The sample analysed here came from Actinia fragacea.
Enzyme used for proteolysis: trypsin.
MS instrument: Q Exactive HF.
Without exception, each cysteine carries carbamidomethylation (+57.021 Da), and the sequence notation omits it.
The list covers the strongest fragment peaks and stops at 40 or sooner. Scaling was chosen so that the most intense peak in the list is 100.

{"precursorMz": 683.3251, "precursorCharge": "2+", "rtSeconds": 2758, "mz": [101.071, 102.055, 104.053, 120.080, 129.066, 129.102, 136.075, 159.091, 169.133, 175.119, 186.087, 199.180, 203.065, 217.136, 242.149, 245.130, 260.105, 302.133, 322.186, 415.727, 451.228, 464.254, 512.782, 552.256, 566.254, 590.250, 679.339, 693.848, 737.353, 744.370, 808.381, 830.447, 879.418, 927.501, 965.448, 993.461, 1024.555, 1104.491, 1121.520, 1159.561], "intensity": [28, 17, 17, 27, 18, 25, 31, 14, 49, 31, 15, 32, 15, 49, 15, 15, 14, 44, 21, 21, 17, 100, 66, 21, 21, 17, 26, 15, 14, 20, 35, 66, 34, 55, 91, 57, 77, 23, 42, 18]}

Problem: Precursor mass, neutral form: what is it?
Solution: 1364.636 Da, found by subtracting 1.00728 from the m/z and multiplying the difference by 2.

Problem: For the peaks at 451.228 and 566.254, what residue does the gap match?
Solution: It works out to 115.026, which fits aspartate (D) (residue mass 115.027).

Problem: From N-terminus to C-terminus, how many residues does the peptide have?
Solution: 11 amino acid residues.

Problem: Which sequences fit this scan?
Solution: LMQNAEIDEFR, secure

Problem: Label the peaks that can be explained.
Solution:
  101.07 Imm-Q
  102.06 Imm-E
  104.05 Imm-M
  120.08 Imm-F
  175.12 y1
  217.14 a2
  245.13 b2
  322.19 y2
  451.23 y3
  552.26 y9-H2O(2+)
  566.25 y4
  679.34 y5
  808.38 y6
  879.42 y7
  993.46 y8
  1104.49 y9-NH3
  1121.52 y9

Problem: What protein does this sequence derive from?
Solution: Phosphatidylinositol 4,5-bisphosphate 3-kinase catalytic subunit beta isoform-like (LOC116291413, A0A6P8HHM2, Actinia tenebrosa), residues 129 to 139.

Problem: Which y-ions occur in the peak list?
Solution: y1, y2, y3, y4, y5, y6, y7, y8 and y9.

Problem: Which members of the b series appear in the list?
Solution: b2.

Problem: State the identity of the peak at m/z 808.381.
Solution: m/z 808.381: y6, the last 6 residues (EIDEFR), charge 1+.